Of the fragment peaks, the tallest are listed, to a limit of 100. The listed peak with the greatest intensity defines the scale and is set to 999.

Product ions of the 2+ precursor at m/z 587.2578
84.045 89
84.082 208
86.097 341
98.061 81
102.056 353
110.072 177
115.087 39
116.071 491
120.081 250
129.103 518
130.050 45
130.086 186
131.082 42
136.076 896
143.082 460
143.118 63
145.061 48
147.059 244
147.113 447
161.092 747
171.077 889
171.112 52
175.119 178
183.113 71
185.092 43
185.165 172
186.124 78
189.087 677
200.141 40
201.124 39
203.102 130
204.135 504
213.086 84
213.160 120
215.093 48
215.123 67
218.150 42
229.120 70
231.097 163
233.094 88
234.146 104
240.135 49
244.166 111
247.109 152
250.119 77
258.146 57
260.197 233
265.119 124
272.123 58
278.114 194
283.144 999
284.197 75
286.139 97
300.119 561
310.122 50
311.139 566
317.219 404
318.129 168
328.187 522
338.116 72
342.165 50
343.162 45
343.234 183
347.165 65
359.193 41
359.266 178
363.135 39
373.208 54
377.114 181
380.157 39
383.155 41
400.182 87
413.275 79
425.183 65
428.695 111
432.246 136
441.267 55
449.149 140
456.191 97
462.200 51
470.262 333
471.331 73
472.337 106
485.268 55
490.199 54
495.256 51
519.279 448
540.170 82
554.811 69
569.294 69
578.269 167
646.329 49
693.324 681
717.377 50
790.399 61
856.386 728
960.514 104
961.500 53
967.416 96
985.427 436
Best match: STEYC(+57.02)TDVAK (prob. 99%)
Formula: C48H76N12O20S; Theoretical neutral mass: 1172.5020 Da; Precursor error: -0.8 ppm; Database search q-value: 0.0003; Observed mass: 1172.501 Da; Stretches of unproven order: S1-T2, C5-T6
Labelled peaks: 136.076 (immonium Y), 171.077 (b(2)-18), 161.092 (a(2)), 856.386 (y(7)), 693.324 (y(6)), 189.087 (b(2)), 300.119 (b(3)-18), 129.103 (y(1)-18), 147.113 (y(1)), 985.427 (y(8)), 317.219 (y(3)), 102.056 (immonium E), 84.082 (immonium K-17), 130.086 (y(1)-17), 377.114 (internal C(+57.02)TD), 318.129 (b(3)), 432.246 (y(4)), 428.695 (y(7)^2), 286.139 (internal DVA), 967.416 (y(8)-18), 84.045 (immonium E-18), 347.165 (y(6)^2), 258.146 (y(5)-18^2), 218.150 (y(2)), 200.141 (y(2)-18), 201.124 (y(2)-17)

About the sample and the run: Cleavage enzyme: trypsin. Which instrument and fragmentation? Q Exactive HF-X and HCD.